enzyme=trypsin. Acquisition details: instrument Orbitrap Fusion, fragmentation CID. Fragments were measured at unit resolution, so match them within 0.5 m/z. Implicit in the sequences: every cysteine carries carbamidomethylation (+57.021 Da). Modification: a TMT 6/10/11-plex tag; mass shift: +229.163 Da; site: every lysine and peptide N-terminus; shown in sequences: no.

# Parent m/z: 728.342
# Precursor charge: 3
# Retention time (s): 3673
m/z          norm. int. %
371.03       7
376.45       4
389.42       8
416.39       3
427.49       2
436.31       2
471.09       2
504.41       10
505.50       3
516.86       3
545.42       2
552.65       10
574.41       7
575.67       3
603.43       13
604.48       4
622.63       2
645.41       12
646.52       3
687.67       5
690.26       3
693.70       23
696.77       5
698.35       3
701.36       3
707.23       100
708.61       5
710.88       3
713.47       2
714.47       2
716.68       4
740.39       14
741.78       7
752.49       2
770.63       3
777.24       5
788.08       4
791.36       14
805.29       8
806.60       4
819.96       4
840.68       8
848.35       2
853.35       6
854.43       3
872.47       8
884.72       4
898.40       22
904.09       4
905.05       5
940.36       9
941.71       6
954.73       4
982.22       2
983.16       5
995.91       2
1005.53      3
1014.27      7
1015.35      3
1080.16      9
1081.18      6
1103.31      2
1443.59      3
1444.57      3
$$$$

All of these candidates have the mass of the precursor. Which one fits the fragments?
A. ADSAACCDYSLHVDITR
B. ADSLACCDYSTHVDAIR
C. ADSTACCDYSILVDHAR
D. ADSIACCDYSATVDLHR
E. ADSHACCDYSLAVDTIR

A
Matched b and y ions by option: 22 for A, 7 for B, 7 for C, 9 for D and 10 for E.

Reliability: 99%
Peak identities: [(389.42, "y3"), (416.39, "b2"), (504.41, "y4"), (505.50, "y4+i"), (552.65, "y9^2"), (574.41, "b4"), (603.43, "y5"), (604.48, "y5+i"), (645.41, "b5"), (646.52, "b5+i"), (740.39, "y6"), (805.29, "b6 or y13^2"), (840.68, "b13^2"), (940.36, "y8"), (1080.16, "b8"), (1081.18, "b8+i"), (1443.59, "b11"), (1444.57, "b11+i")]